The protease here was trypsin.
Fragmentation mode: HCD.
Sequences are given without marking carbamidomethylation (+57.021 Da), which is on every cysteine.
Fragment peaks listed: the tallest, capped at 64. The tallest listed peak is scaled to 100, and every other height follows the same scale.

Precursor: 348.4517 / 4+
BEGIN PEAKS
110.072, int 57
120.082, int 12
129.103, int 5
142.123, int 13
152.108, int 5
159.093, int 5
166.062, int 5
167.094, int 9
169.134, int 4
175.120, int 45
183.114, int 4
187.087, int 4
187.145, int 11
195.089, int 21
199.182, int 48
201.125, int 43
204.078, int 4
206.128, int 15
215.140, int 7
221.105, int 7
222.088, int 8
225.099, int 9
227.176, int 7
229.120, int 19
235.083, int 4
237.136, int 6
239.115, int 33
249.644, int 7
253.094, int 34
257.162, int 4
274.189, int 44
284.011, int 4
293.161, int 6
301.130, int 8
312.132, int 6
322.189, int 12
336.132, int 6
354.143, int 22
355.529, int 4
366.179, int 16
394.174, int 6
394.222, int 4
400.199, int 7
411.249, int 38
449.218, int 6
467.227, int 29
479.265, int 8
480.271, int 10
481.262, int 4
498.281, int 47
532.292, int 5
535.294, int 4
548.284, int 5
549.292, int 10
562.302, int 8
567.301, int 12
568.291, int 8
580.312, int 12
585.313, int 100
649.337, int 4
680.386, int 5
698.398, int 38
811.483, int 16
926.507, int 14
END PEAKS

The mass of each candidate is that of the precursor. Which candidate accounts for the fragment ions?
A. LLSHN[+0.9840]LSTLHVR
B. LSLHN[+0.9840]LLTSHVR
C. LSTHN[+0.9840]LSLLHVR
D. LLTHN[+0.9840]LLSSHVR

It's D: LLTHN[+0.9840]LLSSHVR. Matches (b and y ions) = 5 for A, 7 for B, 5 for C and 14 for D.

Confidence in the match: 99%
What each peak is:
585.313	y5
110.072	H immonium
199.182	a2
498.281	y4
175.120	y1
274.189	y2
201.125	LS internal
698.398	y6
411.249	y3
253.094	HN[+0.9840] internal
239.115	TH internal
467.227	LTHN[+0.9840] internal
354.143	THN[+0.9840] internal
229.120	N[+0.9840]L internal
811.483	y7
366.179	HN[+0.9840]L internal
206.128	y3++
926.507	y8
580.312	b5
567.301	y5-H2O
187.145	LT-CO internal
480.271	y4-H2O
225.099	SH internal
568.291	y5-NH3
479.265	HN[+0.9840]LL internal
562.302	b5-H2O
249.644	y4++
221.105	TH-H2O internal
227.176	b2
215.140	LT internal
312.132	SSH internal
336.132	THN[+0.9840]-H2O internal
293.161	y5++
237.136	HV internal
680.386	y6-H2O
532.292	y9++
394.222	y3-NH3
183.114	LS-H2O internal
257.162	y2-NH3